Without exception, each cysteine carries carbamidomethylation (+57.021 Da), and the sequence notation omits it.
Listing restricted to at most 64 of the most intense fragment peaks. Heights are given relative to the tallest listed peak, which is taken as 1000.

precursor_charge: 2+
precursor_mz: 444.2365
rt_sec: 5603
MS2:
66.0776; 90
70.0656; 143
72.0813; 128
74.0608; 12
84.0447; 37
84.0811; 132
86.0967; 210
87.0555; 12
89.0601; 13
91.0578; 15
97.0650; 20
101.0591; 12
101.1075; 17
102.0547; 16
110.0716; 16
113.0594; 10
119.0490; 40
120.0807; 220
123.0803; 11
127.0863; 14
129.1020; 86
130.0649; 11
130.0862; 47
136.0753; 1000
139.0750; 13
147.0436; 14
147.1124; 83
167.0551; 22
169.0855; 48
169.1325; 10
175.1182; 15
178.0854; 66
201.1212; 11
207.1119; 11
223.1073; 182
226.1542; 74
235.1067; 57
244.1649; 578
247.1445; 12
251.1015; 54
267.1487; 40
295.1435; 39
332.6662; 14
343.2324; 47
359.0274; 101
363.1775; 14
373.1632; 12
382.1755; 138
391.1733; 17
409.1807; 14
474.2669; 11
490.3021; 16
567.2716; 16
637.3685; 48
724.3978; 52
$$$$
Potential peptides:
1. YSFFVPK [near certain]
Formula: C46H62N8O10
Calculated mass: 886.4589 Da
Error: -0.5 ppm
Matched intensity: 77%
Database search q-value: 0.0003
Protein match: A disintegrin and metalloproteinase with thrombospondin motifs 5 (Adamts5, Q9R001)
Organism: Mus musculus
Precursor neutral mass: 886.458 Da
Order not shown by the fragments: none
Peak assignments: immonium Y at 136.08 | y2 at 244.16 | immonium F at 120.08 | a2 at 223.11 | immonium P at 70.07 | int SFF at 382.18 | immonium K-NH3 at 84.08 | immonium V at 72.08 | y1-H2O at 129.10 | y1 at 147.11 | y2-H2O at 226.15 | int SF at 235.11 | b2 at 251.10 | y6 at 724.40 | y5 at 637.37 | y1-NH3 at 130.09 | y3 at 343.23 | int FF-CO at 267.15 | int FF at 295.14 | immonium K at 101.11 | y4 at 490.30 | int FV at 247.14 | int SF-CO at 207.11

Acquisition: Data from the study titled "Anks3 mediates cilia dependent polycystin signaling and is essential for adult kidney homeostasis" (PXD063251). Material from Mus musculus was analysed. Conditions of this sample: strain: Pkd1 flox/flox; Pax8rtTA; TetOCre; material: primary kidney cell culture; extract: anti-Anks3 immunoprecipitate, 75 kDa gel band. Proteins were cut into peptides with trypsin. Recorded on Q Exactive Plus.